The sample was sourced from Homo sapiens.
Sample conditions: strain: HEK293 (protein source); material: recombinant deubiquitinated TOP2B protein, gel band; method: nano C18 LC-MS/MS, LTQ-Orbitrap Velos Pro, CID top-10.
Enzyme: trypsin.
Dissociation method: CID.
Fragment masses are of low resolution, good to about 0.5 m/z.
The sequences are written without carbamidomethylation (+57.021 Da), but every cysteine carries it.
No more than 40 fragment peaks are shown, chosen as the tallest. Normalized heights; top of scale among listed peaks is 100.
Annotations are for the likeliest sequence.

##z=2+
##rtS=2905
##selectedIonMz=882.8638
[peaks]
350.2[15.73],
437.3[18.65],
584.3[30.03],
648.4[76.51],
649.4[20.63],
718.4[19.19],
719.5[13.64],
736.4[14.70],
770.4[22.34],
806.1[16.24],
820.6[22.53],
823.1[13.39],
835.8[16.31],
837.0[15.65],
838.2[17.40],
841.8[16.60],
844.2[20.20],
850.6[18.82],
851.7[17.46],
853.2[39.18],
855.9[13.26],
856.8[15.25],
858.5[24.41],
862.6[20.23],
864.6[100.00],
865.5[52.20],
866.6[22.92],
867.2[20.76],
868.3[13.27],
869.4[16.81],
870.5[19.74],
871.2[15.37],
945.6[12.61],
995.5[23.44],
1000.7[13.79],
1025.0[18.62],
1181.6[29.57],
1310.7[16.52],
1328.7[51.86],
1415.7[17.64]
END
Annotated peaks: 437.3 y4, 584.3 y5 +F, 770.4 y7 +SV, 995.5 b9, 1181.6 b11 +SV, 1328.7 b12 +F, 1310.7 b12-H2O, 350.2 y3 or b3, 1415.7 y13 or b13
Candidate peptides:
#1 FDSNEEDSASVFSPSF [0.85]
Modified residues: none | Calculated mass: 1763.7162 Da | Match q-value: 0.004 | Taxon: Homo sapiens | Measured neutral mass: 1763.713 Da | Peptide ends: one end was not made by the enzyme | Stretches of unproven order: F1-A9, S10-V11, S13-F16